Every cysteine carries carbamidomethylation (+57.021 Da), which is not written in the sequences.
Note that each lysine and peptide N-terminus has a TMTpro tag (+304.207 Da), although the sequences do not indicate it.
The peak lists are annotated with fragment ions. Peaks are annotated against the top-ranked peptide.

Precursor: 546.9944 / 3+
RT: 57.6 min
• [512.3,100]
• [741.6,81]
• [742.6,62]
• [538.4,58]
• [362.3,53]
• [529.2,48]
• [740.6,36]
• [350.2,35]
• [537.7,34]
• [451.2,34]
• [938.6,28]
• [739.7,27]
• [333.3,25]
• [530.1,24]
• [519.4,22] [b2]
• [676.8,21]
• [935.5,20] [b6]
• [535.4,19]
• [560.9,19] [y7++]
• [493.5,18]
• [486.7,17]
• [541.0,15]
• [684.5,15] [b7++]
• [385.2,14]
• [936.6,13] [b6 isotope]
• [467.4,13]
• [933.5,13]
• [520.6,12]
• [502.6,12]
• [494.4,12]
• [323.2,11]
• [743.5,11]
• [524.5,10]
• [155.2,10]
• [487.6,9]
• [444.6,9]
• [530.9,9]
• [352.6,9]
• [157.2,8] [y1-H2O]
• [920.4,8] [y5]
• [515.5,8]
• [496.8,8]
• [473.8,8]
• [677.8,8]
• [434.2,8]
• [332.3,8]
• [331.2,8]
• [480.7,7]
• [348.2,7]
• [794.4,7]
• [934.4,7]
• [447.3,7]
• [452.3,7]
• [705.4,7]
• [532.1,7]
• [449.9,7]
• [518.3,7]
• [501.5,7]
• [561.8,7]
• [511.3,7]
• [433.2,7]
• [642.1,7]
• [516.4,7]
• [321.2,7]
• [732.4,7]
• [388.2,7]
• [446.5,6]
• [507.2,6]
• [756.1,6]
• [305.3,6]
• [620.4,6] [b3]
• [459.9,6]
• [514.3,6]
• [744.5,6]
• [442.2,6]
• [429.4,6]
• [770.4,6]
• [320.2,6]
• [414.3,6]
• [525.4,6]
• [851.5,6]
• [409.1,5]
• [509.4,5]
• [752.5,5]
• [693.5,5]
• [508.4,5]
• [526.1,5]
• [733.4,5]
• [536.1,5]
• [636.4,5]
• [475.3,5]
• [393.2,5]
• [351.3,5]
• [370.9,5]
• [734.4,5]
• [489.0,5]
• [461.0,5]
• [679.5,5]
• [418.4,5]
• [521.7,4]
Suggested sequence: VDTVSEKPR
Confidence in the match: good
Modifications: only the fixed ones
Share of listed intensity explained: 8%
Bond coverage: 5 of 8
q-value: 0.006
Source protein: Histone-lysine N-methyltransferase NSD3 (NSD3, Q9BZ95)
Neutral mass: 1637.961 Da

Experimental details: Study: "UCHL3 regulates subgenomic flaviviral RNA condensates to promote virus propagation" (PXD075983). Biological source: Homo sapiens. Sample conditions: strain: HEK293; material: streptavidin pulldown of cell lysate; extract: biotinylated proteins (BASU proximity labelling, streptavidin enrichment); mixed conditions: ZIKV sfRNA-BoxB or control RNA motif, Zika virus or mock infection. Digested with trypsin. Spectra were acquired by CID fragmentation; the instrument was Q Exactive HF. Expect fragment mass errors of up to 0.5 m/z.